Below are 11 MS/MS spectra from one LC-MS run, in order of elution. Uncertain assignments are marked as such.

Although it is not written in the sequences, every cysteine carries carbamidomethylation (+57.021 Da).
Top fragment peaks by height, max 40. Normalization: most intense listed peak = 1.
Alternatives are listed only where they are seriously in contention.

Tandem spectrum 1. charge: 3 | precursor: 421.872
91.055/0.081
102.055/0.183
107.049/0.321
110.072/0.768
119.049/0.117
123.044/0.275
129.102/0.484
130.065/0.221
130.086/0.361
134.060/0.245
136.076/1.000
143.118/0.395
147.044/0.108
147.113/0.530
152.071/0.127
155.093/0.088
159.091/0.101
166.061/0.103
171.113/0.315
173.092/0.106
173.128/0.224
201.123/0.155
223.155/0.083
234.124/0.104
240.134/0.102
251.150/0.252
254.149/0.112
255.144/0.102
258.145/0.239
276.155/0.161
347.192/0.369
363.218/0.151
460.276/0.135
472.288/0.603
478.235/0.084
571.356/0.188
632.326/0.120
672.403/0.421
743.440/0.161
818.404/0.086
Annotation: no assignments
Peptide call: not identified

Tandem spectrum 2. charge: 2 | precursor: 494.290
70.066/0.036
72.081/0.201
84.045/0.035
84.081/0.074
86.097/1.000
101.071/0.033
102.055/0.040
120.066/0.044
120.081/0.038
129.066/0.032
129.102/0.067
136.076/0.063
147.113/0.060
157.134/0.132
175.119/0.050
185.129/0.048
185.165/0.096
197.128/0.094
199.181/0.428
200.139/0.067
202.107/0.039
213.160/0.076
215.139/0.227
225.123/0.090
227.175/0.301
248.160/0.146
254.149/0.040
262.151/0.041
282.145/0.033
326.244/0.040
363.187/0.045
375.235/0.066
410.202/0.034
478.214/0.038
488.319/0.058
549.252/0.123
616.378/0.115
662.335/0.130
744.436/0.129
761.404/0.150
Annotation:
  175.119 y1
  262.151 y2
  375.235 y3
  488.319 y4
  616.378 y6
  744.436 y8
  225.123 b2-H2O
  282.145 b3-H2O
  410.202 b5-H2O
  102.055 a1
  215.139 a2
  101.071 internal GA-CO
  129.066 internal GA
  157.134 internal AI-CO
  185.129 internal AI
  199.181 internal IL-CO
  227.175 internal IL
  84.045 imm(E-H2O)
  86.097 imm(L/I)
Peptide call: ELGAGAILSR at M+1 (prob. 0.99)

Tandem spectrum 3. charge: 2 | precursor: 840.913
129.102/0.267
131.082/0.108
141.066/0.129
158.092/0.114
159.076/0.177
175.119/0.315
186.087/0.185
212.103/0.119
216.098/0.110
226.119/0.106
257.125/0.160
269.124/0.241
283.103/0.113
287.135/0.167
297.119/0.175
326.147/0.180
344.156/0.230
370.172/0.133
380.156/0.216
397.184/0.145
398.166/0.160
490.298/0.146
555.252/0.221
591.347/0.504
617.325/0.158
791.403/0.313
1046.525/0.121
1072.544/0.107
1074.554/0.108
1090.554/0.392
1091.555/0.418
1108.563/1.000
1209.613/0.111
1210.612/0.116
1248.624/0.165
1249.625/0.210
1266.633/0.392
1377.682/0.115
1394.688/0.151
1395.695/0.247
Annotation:
  175.119 y1
  490.298 y4
  591.347 y5
  1108.563 y9
  1209.613 y10
  1266.633 y11
  1394.688 y13
  159.076 b2
  287.135 b3
  344.156 b4
  158.092 y1-NH3
  791.403 y6-H2O
  1090.554 y9-H2O
  1248.624 y11-H2O
  141.066 b2-H2O
  269.124 b3-H2O
  326.147 b4-H2O
  397.184 b5-H2O
  398.166 b5-NH3
  555.252 b7-H2O
  131.082 a2
  186.087 internal QG
  216.098 internal SQ
  257.125 internal QGA
  1091.555 y9-H2O M+1
  1210.612 y10 M+1
  1249.625 y11-H2O M+1
  1395.695 y13 M+1
Peptide call: ASQGAGTPTTW(+31.99)TTTLR (prob. 0.85)

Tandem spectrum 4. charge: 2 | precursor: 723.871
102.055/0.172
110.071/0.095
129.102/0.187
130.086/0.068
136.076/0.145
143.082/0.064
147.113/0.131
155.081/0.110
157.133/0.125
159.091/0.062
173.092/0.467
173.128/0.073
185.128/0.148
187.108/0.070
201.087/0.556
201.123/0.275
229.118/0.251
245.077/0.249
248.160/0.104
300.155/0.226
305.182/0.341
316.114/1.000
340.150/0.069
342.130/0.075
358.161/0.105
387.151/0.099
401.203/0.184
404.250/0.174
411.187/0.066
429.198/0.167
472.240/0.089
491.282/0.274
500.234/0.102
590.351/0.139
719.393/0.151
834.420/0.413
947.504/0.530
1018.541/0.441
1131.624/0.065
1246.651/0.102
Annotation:
  147.113 y1
  248.160 y2
  305.182 y3
  404.250 y4
  491.282 y5
  590.351 y6
  719.393 y7
  834.420 y8
  947.504 y9
  1018.541 y10
  1131.624 y11
  1246.651 y12
  201.087 b2
  316.114 b3
  429.198 b4
  500.234 b5
  129.102 y1-H2O
  130.086 y1-NH3
  411.187 b4-H2O
  173.092 a2
  401.203 a4
  472.240 a5
  157.133 internal LA-CO
  185.128 internal LA
  187.108 internal VS
  201.123 internal DL-CO
  229.118 internal DL
  245.077 internal ED
  300.155 internal DLA
  340.150 internal EDL-H2O
  358.161 internal EDL
  102.055 imm(E)
Peptide call: AEDLALDQ(+0.98)VSVGTK (prob. 0.99)

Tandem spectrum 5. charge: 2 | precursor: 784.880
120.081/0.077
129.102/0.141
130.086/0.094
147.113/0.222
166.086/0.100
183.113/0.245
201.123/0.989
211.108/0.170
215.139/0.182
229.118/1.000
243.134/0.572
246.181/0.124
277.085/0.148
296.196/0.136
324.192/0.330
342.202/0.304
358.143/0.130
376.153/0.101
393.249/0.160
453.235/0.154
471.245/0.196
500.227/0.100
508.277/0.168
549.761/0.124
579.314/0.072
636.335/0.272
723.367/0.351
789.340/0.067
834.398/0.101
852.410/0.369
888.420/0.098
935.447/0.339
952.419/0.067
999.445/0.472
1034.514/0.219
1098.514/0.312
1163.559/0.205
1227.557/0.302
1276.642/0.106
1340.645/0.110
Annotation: no assignments
Peptide call: not identified

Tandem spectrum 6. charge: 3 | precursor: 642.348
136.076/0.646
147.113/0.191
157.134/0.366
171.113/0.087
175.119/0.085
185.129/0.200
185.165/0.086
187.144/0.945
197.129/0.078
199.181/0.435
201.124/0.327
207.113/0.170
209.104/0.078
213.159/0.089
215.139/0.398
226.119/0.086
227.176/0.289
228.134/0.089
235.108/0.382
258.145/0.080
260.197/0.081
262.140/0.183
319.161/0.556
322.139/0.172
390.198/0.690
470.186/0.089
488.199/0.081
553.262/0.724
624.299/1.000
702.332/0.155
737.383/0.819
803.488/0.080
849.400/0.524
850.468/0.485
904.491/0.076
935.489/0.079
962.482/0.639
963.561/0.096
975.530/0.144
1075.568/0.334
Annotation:
  147.113 y1
  262.140 y2
  319.161 y3
  390.198 y4
  553.262 y5
  624.299 y6
  737.383 y7
  850.468 y8
  215.139 b2
  702.332 b6
  849.400 b7
  962.482 b8
  1075.568 b9
  197.129 b2-H2O
  187.144 a2
  157.134 internal LA-CO
  185.129 internal LA
  199.181 internal IL-CO
  207.113 internal AY-CO
  227.176 internal IL
  235.108 internal AY
  488.199 internal EDKD
  136.076 imm(Y)
Peptide call: TLEDKDFILLLAYAGDK (prob. 0.75)

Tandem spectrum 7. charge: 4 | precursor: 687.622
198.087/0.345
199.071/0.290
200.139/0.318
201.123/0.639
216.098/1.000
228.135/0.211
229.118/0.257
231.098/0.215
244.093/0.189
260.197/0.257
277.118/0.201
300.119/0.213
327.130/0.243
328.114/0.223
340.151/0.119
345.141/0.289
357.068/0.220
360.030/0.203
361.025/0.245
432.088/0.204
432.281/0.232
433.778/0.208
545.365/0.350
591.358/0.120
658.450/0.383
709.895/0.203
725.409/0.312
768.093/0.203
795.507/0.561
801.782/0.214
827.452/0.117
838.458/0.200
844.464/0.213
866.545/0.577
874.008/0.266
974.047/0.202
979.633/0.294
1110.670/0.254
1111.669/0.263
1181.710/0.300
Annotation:
  260.197 y2
  432.281 y4
  545.365 y5
  658.450 y6
  795.507 y7
  866.545 y8
  433.778 y8++
  979.633 y9
  1110.670 y10
  1181.710 y11
  591.358 y11++
  768.093 y21+++
  216.098 b2
  345.141 b3
  198.087 b2-H2O
  199.071 b2-NH3
  327.130 b3-H2O
  328.114 b3-NH3
  200.139 internal NI-CO
  201.123 internal SL
  228.135 internal NI
  229.118 internal EV
  231.098 internal TE
  244.093 internal EN
  1111.669 y10 M+1
Peptide call: NTEVENIAEHSLQVAMIAHLLATIK at M+2 (prob. 0.80); else NTEVENIAEHSLQ(+0.98)VAMIAHLLATIK at M+1 (prob. 0.10)
The 1 Da shift has two readings: isotope or deamidation.

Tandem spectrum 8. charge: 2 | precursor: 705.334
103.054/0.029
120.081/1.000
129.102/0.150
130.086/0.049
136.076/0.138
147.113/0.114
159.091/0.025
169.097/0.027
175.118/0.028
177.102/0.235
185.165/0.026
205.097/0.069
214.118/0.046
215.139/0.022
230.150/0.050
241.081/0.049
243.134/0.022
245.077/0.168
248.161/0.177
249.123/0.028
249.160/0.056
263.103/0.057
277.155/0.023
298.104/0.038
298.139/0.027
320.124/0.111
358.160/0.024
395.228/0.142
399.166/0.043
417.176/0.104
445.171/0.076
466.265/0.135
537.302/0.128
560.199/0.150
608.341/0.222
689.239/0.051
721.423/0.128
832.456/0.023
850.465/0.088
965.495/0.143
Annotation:
  147.113 y1
  248.161 y2
  395.228 y3
  466.265 y4
  537.302 y5
  608.341 y6
  721.423 y7
  850.465 y8
  965.495 y9
  241.081 b2
  298.104 b3
  445.171 b4
  560.199 b5
  689.239 b6
  129.102 y1-H2O
  130.086 y1-NH3
  230.150 y2-H2O
  832.456 y8-H2O
  417.176 a4
  177.102 internal GF-CO
  205.097 internal GF
  214.118 internal AAA
  215.139 internal EI-CO
  243.134 internal EI
  245.077 internal DE
  249.123 internal FT
  263.103 internal FD
  320.124 internal GFD
  358.160 internal DEI
  120.081 imm(F)
Peptide call: EE(-18.01)GFDEIAAAFTK (prob. 0.45); else E(-18.01)EGFDEIAAAFTK (prob. 0.45)
Localization is not certain.

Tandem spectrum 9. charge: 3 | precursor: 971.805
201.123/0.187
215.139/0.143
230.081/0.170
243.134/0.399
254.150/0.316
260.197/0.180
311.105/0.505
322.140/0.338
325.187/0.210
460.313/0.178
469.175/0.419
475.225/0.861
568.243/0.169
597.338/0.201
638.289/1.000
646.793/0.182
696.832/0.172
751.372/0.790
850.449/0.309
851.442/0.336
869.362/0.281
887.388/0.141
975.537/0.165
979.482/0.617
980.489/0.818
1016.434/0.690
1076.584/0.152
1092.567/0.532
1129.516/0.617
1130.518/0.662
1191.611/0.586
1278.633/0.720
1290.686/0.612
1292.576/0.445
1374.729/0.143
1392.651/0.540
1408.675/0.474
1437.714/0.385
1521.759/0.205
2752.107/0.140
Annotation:
  475.225 y4
  638.289 y5
  751.372 y6
  850.449 y7
  979.482 y8
  1092.567 y9
  1278.633 y11
  201.123 b2
  869.362 b8
  1016.434 b9
  1129.516 b10
  1292.576 b11
  646.793 b11++
  215.139 internal LE-CO
  243.134 internal LE
  980.489 y8 M+1
  1130.518 b10 M+1
Peptide call: LSSHEGEEFIYVLEGEIEVIYGQDR at M+2 (prob. 0.99)

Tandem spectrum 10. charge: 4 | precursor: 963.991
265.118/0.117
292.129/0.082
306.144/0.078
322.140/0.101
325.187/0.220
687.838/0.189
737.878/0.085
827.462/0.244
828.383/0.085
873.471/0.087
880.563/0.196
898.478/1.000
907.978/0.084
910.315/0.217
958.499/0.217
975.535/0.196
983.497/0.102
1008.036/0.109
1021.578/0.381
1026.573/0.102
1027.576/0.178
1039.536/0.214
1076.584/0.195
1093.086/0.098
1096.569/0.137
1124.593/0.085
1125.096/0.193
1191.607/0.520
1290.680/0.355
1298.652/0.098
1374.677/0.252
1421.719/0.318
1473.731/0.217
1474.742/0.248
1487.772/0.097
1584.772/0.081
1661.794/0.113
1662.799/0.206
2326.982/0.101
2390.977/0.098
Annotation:
  898.478 y8
  1026.573 y9
  1039.536 y18++
  1124.593 y20++
  306.144 b3
  983.497 b9
  1096.569 b10
  1374.677 b12
  687.838 b12++
  1473.731 b13
  1661.794 b15
  1027.576 y9 M+1
  1125.096 y20++ M+1
  1474.742 b13 M+1
  1662.799 b15 M+1
Peptide call: AAYQLLEGHIYDVMGIYTDLVM(+15.99)AELKPPNSWIGK at M+1 (prob. 0.90)

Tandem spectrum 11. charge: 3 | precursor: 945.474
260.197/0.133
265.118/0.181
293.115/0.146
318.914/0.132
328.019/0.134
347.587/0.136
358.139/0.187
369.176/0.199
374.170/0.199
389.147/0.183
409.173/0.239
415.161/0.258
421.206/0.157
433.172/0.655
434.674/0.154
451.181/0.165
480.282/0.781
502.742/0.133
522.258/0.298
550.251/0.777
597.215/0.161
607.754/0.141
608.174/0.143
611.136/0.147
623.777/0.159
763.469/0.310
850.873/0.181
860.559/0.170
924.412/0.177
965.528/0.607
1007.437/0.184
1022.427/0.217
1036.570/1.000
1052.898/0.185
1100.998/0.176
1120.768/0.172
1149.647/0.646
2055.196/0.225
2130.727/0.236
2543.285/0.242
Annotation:
  260.197 y2
  480.282 y4
  763.469 y7
  965.528 y9
  1036.570 y10
  1149.647 y11
  293.115 b2
  451.181 b4
  550.251 b5
  433.172 b4-H2O
  265.118 a2
  522.258 a5
  374.170 internal FPE
  421.206 internal YTGV
Peptide call: EYTGVPFPEFM(+15.99)QEIIASDGLIGYIK at M+1 (prob. 0.85)

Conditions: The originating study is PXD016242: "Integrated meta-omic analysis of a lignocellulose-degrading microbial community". Sample details: organism: SEM1b microbial consortium (Ruminiclostridium thermocellum, Coprothermobacter proteolyticus, Methanothermobacter thermautotrophicus and others); material: cells from culture; medium: spruce cellulose medium; time: 13 h. The digest was prepared with trypsin. Instrument = Q Exactive; fragmentation = HCD.